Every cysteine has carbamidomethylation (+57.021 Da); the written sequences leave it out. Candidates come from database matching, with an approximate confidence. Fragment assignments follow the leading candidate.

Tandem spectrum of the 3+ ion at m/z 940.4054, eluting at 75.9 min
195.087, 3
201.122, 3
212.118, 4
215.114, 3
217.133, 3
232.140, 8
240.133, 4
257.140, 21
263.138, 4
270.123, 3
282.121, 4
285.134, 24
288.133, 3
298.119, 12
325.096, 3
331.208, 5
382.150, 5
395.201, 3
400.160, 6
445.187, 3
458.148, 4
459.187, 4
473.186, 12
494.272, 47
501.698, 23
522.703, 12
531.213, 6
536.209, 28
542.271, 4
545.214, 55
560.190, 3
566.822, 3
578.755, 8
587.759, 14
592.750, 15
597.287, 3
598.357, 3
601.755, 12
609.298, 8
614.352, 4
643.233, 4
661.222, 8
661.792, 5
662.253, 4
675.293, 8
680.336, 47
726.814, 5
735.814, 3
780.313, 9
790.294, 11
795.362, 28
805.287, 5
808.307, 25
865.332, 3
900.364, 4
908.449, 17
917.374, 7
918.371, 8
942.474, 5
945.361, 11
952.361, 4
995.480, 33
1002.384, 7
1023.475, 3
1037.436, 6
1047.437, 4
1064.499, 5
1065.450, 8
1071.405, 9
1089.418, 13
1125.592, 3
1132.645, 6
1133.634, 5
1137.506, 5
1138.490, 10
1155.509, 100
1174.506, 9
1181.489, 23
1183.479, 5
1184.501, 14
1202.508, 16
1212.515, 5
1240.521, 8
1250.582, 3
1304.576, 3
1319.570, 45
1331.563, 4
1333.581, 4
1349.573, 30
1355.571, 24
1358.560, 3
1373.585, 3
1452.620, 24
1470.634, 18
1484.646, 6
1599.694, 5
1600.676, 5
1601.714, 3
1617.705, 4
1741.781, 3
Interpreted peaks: 232.140 -> y2, 331.208 -> y3, 494.272 -> y4, 609.298 -> y5, 680.336 -> y6, 795.362 -> y7, 908.449 -> y8, 995.480 -> y9, 1155.509 -> y10, 1373.585 -> y11, 1470.634 -> y12, 735.814 -> y12^2+, 1617.705 -> y13, 285.134 -> b2, 400.160 -> b3, 560.190 -> b4, 808.307 -> b6, 945.361 -> b7, 473.186 -> b7^2+, 1002.384 -> b8, 501.698 -> b8^2+, 1089.418 -> b9, 545.214 -> b9^2+, 1202.508 -> b10, 601.755 -> b10^2+, 1349.573 -> b11, 675.293 -> b11^2+, 215.114 -> y2-17, 1137.506 -> y10-18, 1138.490 -> y10-17, 1355.571 -> y11-18, 1452.620 -> y12-18, 726.814 -> y12-18^2+, 1599.694 -> y13-18, 1600.676 -> y13-17, 382.150 -> b3-18, 643.233 -> b5-18, 790.294 -> b6-18, 1071.405 -> b9-18, 536.209 -> b9-18^2+, 1184.501 -> b10-18, 592.750 -> b10-18^2+, 1331.563 -> b11-18, 257.140 -> a2, 780.313 -> a6, 917.374 -> a7, 1174.506 -> a10, 195.087 -> int. HG, 201.122 -> int. SI, 263.138 -> int. YV, 282.121 -> int. HGS, 395.201 -> int. HGSI, 918.371 -> a7 isotope
ID: HFDCTFHGSIFPW(+31.99)CSLDADYVGR (90%)
Mods: dioxidation on W13
Monoisotopic mass: 2818.1904 Da
Error: +1.4 ppm
Intensity explained: 74%
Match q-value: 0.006
Neutral mass: 2818.194 Da

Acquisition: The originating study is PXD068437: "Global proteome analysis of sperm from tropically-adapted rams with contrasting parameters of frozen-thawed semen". Sample: Ovis aries. Conditions of this sample: strain: hair sheep. The protease here was trypsin. Analysis was carried out on Q Exactive Plus.